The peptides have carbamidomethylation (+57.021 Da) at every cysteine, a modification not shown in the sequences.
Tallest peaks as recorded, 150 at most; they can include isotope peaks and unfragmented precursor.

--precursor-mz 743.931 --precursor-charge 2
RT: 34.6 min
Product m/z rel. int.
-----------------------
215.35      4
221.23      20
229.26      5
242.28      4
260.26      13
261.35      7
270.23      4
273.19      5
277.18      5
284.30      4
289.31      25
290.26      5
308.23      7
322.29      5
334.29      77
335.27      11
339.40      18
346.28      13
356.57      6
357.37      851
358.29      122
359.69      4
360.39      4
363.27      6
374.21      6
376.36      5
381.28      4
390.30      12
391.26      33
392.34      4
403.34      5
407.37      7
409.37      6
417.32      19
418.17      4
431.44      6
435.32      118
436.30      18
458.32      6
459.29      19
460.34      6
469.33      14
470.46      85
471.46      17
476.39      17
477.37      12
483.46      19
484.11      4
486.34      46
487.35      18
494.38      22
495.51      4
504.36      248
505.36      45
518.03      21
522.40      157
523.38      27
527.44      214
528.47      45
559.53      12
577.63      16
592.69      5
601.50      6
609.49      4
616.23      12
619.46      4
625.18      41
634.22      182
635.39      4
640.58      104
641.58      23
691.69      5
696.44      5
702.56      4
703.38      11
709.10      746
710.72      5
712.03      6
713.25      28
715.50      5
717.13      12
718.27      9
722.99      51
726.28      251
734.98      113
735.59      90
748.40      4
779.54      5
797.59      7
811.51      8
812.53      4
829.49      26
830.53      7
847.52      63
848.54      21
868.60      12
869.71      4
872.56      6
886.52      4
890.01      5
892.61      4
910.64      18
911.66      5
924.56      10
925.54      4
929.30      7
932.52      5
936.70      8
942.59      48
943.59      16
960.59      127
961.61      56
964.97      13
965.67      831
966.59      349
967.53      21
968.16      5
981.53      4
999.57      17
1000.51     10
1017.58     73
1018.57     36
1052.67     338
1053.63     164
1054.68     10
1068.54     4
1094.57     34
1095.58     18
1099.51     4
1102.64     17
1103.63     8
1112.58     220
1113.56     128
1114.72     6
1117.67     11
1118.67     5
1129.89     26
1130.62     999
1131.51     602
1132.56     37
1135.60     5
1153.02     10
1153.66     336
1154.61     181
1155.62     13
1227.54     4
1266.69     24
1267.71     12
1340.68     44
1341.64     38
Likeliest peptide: GYLTSPEVLGIPLK
Certainty: firm
Mods: none; Calculated monoisotopic mass: 1485.8443 Da; Matched intensity: 76%; Bond coverage: 9 of 13; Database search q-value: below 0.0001; Order taken from the database: G1-Y2, P6-V8, P12-L13
Peak annotations: {"357.37": "y3", "470.46": "y4", "527.44": "y5", "640.58": "y6", "965.67": "y9", "1052.67": "y10", "1153.66": "y11", "634.22": "y12²⁺", "334.29": "b3", "435.32": "b4", "522.40": "b5", "847.52": "b8", "960.59": "b9", "1017.58": "b10", "1130.62": "b11", "1340.68": "b13", "518.03": "y10-H2O²⁺", "504.36": "b5-H2O", "829.49": "b8-H2O", "942.59": "b9-H2O", "1112.58": "b11-H2O", "494.38": "a5", "734.98": "p-H2O²⁺", "358.29": "y3 iso1", "436.30": "b4 iso1", "471.46": "y4 iso1", "523.38": "b5 iso1", "528.47": "y5 iso1", "641.58": "y6 iso1", "830.53": "b8-H2O iso1", "848.54": "b8 iso1", "943.59": "b9-H2O iso1", "961.61": "b9 iso1", "966.59": "y9 iso1", "1018.57": "b10 iso1", "1053.63": "y10 iso1", "1113.56": "b11-H2O iso1", "1131.51": "b11 iso1", "1154.61": "y11 iso1", "1341.64": "b13 iso1"}

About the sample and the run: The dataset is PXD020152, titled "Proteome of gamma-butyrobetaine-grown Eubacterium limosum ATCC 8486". Sampled organism(s): Eubacterium limosum. Conditions of this sample: strain: ATCC 8486; genome: CP019962.1; material: cells; treatment: gamma-butyrobetaine as growth substrate; dose: 50 mM; medium: defined anaerobic low salt medium. Proteins were cut into peptides with trypsin. Instrument: Orbitrap Fusion. Low-resolution MS/MS; allow 0.5 m/z on fragment masses.